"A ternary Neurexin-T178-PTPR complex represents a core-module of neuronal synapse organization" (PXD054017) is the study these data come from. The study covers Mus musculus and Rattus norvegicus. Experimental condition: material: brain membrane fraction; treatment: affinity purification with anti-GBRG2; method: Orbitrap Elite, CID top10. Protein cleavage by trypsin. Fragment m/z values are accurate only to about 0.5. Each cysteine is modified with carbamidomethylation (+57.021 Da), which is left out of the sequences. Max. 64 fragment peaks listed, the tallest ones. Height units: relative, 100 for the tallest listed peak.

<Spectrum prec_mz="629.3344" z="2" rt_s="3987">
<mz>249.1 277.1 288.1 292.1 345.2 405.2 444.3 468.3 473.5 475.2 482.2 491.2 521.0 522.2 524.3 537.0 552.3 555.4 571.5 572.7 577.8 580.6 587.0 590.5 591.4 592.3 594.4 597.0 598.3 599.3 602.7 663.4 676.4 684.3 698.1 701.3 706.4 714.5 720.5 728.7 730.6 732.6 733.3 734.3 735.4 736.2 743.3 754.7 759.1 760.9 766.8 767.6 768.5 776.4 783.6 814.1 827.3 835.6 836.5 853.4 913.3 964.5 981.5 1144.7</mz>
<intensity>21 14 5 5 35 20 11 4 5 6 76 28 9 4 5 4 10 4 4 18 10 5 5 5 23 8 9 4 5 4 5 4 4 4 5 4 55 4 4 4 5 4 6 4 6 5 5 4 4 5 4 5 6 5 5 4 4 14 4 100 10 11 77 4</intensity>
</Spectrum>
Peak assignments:
* 288.1 = y2 +LR
* 345.2 = y3 +G
* 444.3 = y4 +V
* 591.4 = y5 +F
* 706.4 = y6 +S[Formyl]
* 853.4 = y7 +F
* 981.5 = y8 +Q
* 491.2 = y8++
* 1144.7 = y9 +Y
* 572.7 = y9++
* 277.1 = b2 +LY
* 405.2 = b3 +Q
* 552.3 = b4 +F
* 913.3 = b7 +S[Formyl]FV
* 964.5 = y8-NH3
* 482.2 = y8-H2O++
* 249.1 = a2
* 524.3 = a4
* 592.3 = y5 isotope
Best hit: LYQFS[Formyl]FVGLR (high, 90%)
Precursor error: -0.9 ppm
Intensity explained: 70%
Backbone bonds with an ion: 8 of 9
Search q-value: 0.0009
Observed mass: 1256.654 Da
Residues whose order the peaks leave open: L9-R10